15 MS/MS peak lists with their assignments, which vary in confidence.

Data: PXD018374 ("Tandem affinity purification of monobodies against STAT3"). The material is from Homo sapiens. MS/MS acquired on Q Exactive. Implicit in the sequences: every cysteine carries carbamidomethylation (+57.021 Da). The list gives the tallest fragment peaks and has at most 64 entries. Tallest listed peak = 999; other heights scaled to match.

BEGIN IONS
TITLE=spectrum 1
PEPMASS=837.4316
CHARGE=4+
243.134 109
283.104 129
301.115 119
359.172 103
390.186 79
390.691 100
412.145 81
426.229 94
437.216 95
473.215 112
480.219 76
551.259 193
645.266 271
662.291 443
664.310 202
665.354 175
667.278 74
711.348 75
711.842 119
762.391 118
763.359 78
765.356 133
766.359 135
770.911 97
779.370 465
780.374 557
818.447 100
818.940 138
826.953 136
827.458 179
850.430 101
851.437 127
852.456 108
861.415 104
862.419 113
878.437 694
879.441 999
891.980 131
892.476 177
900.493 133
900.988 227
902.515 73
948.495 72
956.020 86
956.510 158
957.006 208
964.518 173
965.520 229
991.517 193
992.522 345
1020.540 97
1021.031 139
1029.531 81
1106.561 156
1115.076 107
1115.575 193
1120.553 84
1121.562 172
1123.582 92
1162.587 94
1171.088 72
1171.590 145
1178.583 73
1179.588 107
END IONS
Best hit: unassigned

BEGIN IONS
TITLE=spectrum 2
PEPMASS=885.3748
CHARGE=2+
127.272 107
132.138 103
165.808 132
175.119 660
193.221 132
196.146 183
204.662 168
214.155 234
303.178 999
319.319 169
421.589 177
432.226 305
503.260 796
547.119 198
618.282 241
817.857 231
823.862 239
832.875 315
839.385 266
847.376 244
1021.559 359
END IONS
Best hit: no peptide assigned

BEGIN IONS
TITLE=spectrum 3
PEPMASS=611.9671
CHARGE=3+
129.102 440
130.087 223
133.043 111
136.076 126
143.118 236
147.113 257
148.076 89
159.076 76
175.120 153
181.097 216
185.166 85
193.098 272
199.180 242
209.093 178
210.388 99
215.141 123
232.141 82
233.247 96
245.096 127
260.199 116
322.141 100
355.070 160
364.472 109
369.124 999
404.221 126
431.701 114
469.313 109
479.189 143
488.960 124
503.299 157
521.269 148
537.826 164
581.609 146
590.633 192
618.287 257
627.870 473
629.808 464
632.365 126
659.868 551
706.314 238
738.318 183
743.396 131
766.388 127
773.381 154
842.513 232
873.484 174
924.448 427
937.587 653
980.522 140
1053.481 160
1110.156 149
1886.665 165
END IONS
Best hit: unknown

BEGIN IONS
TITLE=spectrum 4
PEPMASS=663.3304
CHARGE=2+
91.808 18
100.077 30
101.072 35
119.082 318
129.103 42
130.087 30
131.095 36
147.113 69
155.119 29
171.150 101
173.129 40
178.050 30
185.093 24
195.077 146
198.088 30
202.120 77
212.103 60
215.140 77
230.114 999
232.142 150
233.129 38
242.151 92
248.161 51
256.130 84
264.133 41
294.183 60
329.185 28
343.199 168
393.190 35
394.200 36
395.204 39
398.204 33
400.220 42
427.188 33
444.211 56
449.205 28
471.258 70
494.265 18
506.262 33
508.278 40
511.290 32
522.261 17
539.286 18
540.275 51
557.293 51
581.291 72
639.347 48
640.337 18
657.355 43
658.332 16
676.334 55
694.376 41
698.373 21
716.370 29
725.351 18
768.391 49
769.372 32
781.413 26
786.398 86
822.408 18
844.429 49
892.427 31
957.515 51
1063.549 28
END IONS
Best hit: no peptide assigned

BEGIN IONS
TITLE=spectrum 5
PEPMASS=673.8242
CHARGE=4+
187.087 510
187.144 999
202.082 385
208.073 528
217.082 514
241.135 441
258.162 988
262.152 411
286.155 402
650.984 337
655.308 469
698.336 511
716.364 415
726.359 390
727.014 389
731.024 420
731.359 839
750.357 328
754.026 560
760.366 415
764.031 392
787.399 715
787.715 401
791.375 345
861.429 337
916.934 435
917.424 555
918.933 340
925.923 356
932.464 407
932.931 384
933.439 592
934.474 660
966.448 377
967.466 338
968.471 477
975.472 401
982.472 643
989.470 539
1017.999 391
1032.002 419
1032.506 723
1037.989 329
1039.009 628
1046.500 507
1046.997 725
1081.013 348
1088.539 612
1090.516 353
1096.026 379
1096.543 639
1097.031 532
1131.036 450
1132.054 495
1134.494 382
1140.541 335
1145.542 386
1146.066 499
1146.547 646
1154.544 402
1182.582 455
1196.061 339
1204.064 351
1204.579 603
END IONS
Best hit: none found

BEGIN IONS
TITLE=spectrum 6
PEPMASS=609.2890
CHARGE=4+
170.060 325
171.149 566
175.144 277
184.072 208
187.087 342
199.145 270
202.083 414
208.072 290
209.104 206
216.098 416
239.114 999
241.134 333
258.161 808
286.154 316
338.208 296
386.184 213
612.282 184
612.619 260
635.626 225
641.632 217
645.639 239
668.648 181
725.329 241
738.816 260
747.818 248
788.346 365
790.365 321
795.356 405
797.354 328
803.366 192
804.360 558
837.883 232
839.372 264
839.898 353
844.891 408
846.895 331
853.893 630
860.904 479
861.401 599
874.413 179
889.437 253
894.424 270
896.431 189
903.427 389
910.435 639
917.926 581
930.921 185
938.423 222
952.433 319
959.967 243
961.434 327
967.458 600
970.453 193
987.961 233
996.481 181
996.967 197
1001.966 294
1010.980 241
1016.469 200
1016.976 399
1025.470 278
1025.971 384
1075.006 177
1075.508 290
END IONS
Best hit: no reliable match

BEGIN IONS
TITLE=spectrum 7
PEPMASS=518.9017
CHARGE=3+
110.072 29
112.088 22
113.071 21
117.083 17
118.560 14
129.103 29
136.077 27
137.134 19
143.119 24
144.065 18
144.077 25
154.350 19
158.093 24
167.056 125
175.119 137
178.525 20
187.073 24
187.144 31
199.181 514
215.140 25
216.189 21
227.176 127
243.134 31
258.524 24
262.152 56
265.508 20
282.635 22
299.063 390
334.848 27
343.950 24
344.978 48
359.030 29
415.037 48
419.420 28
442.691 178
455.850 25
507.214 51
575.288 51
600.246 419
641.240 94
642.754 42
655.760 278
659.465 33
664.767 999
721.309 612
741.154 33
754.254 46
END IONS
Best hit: no peptide assigned

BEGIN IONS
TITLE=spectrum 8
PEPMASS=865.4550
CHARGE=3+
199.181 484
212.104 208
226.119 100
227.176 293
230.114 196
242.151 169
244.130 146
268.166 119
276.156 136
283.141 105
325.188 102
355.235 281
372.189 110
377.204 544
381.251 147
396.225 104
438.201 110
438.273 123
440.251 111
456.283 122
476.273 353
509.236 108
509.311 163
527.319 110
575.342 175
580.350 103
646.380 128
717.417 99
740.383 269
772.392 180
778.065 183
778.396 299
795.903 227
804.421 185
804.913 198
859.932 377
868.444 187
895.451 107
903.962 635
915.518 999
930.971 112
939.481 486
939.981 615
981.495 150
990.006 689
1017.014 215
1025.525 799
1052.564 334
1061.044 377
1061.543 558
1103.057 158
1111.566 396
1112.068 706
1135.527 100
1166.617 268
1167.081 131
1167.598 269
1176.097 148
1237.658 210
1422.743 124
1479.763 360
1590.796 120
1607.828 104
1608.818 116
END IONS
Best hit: no peptide assigned

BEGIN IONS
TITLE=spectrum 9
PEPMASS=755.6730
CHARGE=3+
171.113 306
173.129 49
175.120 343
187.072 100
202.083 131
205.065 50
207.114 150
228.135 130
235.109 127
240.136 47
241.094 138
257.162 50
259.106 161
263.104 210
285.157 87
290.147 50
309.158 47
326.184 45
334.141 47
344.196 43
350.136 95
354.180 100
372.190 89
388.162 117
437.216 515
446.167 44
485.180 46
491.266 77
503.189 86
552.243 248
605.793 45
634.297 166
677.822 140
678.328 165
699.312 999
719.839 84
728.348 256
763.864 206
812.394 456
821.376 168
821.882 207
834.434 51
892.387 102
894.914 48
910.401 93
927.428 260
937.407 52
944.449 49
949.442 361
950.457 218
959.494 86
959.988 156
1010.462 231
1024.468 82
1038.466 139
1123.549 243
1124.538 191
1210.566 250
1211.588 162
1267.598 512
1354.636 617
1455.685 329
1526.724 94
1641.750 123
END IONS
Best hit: no confident match

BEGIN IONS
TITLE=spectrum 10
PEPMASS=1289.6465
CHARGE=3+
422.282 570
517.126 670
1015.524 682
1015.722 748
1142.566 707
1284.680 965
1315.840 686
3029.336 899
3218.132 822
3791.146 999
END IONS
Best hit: not identified

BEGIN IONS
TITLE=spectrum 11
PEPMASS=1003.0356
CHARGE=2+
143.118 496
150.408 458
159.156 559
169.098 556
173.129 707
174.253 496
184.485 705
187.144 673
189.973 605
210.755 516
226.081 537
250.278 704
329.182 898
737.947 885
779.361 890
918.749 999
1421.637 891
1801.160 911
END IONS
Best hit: no peptide assigned

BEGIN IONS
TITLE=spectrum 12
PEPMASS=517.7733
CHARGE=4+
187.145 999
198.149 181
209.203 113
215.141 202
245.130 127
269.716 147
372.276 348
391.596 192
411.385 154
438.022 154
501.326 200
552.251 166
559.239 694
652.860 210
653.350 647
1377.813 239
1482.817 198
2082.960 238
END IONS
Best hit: unassigned

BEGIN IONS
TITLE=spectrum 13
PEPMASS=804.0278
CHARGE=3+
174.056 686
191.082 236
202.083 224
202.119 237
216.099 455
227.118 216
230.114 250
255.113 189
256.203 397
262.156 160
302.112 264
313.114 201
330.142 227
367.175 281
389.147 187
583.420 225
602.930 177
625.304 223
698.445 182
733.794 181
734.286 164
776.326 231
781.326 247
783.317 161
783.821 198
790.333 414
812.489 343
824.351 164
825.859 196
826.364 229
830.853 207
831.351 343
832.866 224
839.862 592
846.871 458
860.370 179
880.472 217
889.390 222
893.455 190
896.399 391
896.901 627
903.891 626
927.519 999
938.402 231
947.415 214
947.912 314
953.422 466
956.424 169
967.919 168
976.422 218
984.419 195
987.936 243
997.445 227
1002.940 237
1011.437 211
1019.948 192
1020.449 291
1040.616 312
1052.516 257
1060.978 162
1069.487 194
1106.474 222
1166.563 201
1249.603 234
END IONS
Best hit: unassigned

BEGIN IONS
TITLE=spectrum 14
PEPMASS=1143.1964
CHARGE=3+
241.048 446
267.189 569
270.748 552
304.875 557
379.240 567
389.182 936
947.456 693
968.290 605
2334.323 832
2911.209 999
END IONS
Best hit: no reliable match

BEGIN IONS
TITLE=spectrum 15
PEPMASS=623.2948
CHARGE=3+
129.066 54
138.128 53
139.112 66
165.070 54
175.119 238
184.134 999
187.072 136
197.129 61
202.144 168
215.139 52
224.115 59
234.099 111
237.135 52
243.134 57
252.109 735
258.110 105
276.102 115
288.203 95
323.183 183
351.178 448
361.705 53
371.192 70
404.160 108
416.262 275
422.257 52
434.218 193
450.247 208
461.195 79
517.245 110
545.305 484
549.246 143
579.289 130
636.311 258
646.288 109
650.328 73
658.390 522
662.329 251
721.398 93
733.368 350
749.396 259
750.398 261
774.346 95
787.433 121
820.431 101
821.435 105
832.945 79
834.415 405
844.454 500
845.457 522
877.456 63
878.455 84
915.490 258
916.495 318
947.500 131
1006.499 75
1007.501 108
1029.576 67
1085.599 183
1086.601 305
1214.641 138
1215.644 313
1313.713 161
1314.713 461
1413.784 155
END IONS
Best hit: M(ox)QQLEQM(ox)LTALDQMR
Assignment confidence: almost certain, 99%
Lower-ranked matches: none in contention
Share of listed intensity explained: 18% | Bond coverage: 12 of 14 | Order taken from the database: M1-Q2, Q13-M14
Matched peaks: 175.12 [y1], 276.10 [b2], 404.16 [b3], 434.22 [y3], 517.25 [b4], 549.25 [y4], 646.29 [b5], 662.33 [y5], 733.37 [y6], 774.35 [b6], 834.42 [y7], 947.50 [y8]